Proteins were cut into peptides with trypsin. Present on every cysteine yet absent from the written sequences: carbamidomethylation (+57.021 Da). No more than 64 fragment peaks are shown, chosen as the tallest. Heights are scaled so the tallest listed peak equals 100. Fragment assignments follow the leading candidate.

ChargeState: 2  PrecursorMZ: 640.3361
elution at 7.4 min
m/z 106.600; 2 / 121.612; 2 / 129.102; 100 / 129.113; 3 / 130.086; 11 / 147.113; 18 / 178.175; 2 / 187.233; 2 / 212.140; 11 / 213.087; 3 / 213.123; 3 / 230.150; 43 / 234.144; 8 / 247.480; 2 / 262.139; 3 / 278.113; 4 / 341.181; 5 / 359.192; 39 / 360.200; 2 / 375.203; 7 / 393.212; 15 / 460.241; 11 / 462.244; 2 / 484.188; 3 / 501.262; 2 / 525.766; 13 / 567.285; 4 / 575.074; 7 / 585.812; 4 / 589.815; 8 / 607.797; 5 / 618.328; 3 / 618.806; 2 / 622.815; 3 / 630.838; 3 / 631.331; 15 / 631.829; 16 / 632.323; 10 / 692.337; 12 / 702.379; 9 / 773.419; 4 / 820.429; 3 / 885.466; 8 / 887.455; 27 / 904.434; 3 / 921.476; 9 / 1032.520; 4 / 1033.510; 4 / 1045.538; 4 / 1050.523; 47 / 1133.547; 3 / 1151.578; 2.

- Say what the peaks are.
  147.113 y1 +K, 262.139 y2 +D, 359.192 y3 +P, 460.241 y4 +T, 702.379 y6 +NK, 773.419 y7 +A, 887.455 y8 +N, 1050.523 y9 +Y, 525.766 y9²⁺, 589.815 y10²⁺ +K, 230.150 b2 +TK, 393.212 b3 +Y, 692.337 b6 +NAN, 820.429 b7 +K, 921.476 b8 +T, 1133.547 b10 +PD, 567.285 b10²⁺, 129.102 y1-H2O, 130.086 y1-NH3, 341.181 y3-H2O, 1032.520 y9-H2O, 212.140 b2-H2O, 213.123 b2-NH3, 375.203 b3-H2O, 501.262 b9-NH3²⁺, 631.331 prec-H2O²⁺, 631.829 prec-NH3²⁺, 213.087 int PD, 278.113 int YN

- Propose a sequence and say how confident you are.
  TKYNANKTPDK (confident)

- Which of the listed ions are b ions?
  b2, b3, b6, b7, b8 and b10.

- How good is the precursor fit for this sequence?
  A theoretical m/z of 640.3357 puts the error at +0.6 ppm.